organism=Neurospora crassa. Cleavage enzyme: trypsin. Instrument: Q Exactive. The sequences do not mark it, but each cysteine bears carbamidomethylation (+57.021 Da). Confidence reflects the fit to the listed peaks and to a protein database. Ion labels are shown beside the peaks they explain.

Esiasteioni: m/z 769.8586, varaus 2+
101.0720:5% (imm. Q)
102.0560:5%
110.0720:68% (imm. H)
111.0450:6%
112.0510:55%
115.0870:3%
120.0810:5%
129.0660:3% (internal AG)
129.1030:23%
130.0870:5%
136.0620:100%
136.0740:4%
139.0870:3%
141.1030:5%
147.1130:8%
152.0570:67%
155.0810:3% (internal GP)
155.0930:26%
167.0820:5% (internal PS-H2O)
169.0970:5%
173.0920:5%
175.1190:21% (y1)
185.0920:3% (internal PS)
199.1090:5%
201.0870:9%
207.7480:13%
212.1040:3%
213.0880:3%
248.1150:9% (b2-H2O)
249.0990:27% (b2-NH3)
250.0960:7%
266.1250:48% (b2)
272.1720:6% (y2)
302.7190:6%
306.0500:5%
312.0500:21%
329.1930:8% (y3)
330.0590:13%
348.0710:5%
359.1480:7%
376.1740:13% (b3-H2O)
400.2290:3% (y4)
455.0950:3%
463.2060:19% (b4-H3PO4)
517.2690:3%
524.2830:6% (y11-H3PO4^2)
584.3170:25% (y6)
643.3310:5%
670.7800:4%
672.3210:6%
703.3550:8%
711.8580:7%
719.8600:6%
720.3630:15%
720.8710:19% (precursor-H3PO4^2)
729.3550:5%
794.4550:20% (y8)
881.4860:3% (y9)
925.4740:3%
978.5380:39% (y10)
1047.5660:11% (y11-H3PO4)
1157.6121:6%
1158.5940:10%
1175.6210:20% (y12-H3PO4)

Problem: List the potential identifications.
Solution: HQQS(+79.97)PSPLPSAGPR (prob. 99%)

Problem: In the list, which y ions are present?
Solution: y1, y2, y3, y4, y6, y8, y9 and y10.

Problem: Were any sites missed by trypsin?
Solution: No missed sites.

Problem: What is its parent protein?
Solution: Anucleate primary sterigmata protein B (NCU17239, V5IMM0), residues 1508 to 1521.

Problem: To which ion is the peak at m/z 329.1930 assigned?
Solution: The peak at m/z 329.1930 is y3: the last 3 residues (GPR), charge 1+.